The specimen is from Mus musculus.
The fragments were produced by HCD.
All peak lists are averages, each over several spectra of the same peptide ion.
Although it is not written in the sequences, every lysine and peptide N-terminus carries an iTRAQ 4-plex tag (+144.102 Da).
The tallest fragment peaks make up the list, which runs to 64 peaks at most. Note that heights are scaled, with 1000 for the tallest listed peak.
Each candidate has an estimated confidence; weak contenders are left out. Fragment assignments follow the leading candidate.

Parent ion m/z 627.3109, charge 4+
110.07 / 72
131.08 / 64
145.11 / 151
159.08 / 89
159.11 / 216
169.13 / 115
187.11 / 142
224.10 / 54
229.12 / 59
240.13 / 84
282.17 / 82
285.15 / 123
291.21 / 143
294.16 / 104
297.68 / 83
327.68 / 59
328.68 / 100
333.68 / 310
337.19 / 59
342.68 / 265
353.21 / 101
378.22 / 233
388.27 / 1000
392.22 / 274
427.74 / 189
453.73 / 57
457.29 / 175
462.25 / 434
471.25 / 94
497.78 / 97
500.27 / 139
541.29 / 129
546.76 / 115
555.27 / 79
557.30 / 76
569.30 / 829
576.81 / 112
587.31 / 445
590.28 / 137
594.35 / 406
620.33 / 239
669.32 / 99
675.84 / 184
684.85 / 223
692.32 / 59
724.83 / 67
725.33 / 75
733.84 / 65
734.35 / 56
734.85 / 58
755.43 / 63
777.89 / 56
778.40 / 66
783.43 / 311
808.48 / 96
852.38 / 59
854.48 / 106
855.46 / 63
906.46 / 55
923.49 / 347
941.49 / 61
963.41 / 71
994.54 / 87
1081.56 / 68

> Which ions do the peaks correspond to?
291.21: y1 +K
388.27: y2 +P
555.27: y3 +S[+79.9663]
692.32: y4 +H
906.46: y6 +TL
453.73: y6^2
546.76: y8^2 +GE
590.28: y9^2 +S
669.32: y11^2 +SA
733.84: y12^2 +E
282.17: b1 +H
353.21: b2 +A
500.27: b3 +F
587.31: b4 +S
294.16: b4^2
342.68: b5^2 +P
783.43: b6 +V
392.22: b6^2
427.74: b7^2 +A
941.49: b8 +S
471.25: b8^2
457.29: y3-H3PO4
594.35: y4-H3PO4
297.68: y4-H3PO4^2
808.48: y6-H3PO4
994.54: y8-H3PO4
497.78: y8-H3PO4^2
541.29: y9-H3PO4^2
576.81: y10-H3PO4^2
620.33: y11-H3PO4^2
684.85: y12-H3PO4^2
724.83: y12-H2O^2
725.33: y12-NH3^2
569.30: b4-H2O
285.15: b4-H2O^2
333.68: b5-H2O^2
923.49: b8-H2O
462.25: b8-H2O^2
755.43: a6
131.08: AS-CO internal
159.08: AS internal
159.11: SV-CO internal
187.11: SV internal
229.12: VE internal
110.07: Imm-H
145.11: whole tag

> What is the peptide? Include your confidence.
HAFSPVASVESASGETLHS[+79.9663]PK
Confidence in the match: confident, 99%